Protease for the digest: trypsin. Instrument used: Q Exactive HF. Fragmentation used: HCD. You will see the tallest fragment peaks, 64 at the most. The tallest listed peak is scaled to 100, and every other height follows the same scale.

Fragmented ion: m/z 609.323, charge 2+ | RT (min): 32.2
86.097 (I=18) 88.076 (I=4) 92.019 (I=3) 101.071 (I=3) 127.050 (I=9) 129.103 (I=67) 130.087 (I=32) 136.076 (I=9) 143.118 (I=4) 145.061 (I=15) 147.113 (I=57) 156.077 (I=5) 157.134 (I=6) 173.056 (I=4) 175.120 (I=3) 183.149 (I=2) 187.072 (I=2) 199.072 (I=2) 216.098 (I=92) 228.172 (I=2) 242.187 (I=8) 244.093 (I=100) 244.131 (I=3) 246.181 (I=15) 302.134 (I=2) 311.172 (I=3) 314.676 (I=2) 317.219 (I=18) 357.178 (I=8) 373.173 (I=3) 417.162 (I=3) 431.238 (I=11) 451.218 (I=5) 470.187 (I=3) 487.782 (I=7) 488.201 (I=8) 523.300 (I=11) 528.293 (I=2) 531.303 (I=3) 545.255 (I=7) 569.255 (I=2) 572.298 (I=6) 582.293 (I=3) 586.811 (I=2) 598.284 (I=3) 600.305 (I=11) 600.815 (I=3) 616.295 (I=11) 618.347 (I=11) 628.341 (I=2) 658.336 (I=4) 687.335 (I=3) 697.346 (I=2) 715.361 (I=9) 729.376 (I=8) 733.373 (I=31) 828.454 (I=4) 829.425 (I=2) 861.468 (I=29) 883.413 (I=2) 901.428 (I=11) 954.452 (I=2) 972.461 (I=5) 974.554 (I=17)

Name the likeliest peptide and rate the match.
#1 [Carbamidomethyl]-DALKDSVDAVK: good

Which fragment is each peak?
m/z 86.097: imm(L/I)
m/z 129.103: y1-H2O
m/z 130.087: y1-NH3
m/z 145.061: a1
m/z 147.113: y1
m/z 173.056: b1
m/z 187.072: DA internal
m/z 216.098: a2
m/z 228.172: y2-H2O
m/z 242.187: LK internal
m/z 244.093: b2
m/z 244.131: KD internal
m/z 246.181: y2
m/z 302.134: DSV internal
m/z 317.219: y3
m/z 357.178: b3
m/z 373.173: SVDA internal
m/z 417.162: DSVD internal
m/z 431.238: y8²⁺
m/z 451.218: b8²⁺
m/z 487.782: y9²⁺
m/z 523.300: y10²⁺
m/z 582.293: b5-H2O
m/z 600.305: b5
m/z 600.815: precursor-NH3²⁺
m/z 618.347: y6
m/z 687.335: b6
m/z 715.361: y7-H2O
m/z 733.373: y7
m/z 861.468: y8
m/z 883.413: b8-H2O
m/z 901.428: b8
m/z 954.452: b9-H2O
m/z 972.461: b9
m/z 974.554: y9

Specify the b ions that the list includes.
b1, b2, b3, b5, b6, b8 and b9.